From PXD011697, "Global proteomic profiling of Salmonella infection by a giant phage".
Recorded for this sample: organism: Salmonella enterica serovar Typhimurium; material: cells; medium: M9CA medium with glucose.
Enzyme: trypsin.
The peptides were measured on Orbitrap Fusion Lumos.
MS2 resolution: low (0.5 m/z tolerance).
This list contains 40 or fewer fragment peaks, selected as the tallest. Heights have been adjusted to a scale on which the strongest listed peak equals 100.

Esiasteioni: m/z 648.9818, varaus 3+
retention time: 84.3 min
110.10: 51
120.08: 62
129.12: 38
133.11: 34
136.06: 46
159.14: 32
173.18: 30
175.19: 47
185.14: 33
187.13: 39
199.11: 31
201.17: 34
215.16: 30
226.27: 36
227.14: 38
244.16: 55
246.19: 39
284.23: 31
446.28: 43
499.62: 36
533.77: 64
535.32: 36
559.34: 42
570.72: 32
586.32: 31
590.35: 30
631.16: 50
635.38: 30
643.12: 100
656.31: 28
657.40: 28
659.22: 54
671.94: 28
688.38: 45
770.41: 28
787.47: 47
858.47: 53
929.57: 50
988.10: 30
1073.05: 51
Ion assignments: 175.19: y1, 246.19: y2, 446.28: y4, 559.34: y5, 688.38: y6, 787.47: y7, 858.47: y8, 929.57: y9, 533.77: y10 2+, 590.35: y11 2+, 671.94: y12 2+, 244.16: b2, 770.41: y7-NH3, 227.14: b2-NH3, 643.12: precursor-H2O 3+, 110.10: imm(H), 136.06: imm(Y)
Candidate: QDEETYLHAAVELAEAR (prob. 99%)
PTMs: none
Elemental formula: C83H129N23O31
Calculated monoisotopic mass: 1943.9225 Da
Matched intensity: 49%
Precursor neutral mass: 1943.924 Da
Order taken from the database: Q1-D2, E3-T5, A14-E15